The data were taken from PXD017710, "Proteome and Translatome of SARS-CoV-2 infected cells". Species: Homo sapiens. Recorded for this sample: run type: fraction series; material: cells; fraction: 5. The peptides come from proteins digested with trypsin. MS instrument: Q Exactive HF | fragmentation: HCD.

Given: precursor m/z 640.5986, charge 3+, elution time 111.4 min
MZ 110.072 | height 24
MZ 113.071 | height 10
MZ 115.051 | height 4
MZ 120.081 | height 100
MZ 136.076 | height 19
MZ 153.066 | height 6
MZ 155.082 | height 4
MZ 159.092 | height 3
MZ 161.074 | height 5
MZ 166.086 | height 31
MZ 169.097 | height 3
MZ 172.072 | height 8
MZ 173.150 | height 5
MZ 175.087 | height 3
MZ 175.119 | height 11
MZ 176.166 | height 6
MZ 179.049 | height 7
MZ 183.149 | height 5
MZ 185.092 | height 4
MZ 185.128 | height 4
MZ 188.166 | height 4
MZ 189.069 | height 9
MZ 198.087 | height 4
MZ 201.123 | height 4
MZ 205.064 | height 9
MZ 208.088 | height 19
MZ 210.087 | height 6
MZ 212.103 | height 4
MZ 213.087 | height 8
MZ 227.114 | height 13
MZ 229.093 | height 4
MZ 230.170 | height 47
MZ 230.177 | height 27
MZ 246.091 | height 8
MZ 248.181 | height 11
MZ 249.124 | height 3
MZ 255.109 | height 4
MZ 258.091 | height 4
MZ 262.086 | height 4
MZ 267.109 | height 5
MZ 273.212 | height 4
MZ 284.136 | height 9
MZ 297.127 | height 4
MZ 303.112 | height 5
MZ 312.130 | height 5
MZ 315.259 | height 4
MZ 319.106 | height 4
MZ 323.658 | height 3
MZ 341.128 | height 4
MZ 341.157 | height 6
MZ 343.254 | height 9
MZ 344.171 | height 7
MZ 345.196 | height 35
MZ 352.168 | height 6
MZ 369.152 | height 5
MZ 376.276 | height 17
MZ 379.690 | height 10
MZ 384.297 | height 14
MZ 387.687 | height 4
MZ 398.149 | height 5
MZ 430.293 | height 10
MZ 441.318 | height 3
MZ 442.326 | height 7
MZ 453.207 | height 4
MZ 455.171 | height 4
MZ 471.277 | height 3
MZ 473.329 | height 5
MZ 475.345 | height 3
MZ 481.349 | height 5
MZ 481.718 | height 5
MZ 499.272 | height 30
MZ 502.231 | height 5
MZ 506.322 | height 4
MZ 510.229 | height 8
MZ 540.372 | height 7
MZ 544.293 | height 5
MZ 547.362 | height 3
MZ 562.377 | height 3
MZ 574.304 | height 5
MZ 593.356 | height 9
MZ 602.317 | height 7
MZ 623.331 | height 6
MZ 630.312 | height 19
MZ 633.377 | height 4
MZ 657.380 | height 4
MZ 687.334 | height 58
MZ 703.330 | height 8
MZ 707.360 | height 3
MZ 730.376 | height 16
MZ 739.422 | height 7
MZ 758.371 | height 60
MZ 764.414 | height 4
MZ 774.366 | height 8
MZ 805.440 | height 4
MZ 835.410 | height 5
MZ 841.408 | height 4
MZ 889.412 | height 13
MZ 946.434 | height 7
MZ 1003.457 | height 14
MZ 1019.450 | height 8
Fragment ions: 120.081 [imm(F)], 758.371 [b6], 687.334 [b5], 230.170 [tag ion], 345.196 [b1], 166.086 [y1], 499.272 [b3], 630.312 [b4], 730.376 [a6], 1003.457 [b9], 889.412 [b7], 172.072 [GGG internal], 246.091 [GMG internal], 602.317 [a4], 946.434 [b8], 303.112 [GGMG internal], 297.127 [y2], 319.106 [GGGM(ox) internal], 262.086 [GGM(ox) internal], 471.277 [a3]
Interpretation: (tmt)-DPGMGAMGGMGGGM(ox)GGGMF
Est. probability: 50%
Could also be: (tmt)-DPGMGAMGGM(ox)GGGMGGGMF (prob. 45%)
From protein: 60 kDa heat shock protein, mitochondrial (HSPD1, P10809)
Location: 555-573
Measured neutral mass: 1918.774 Da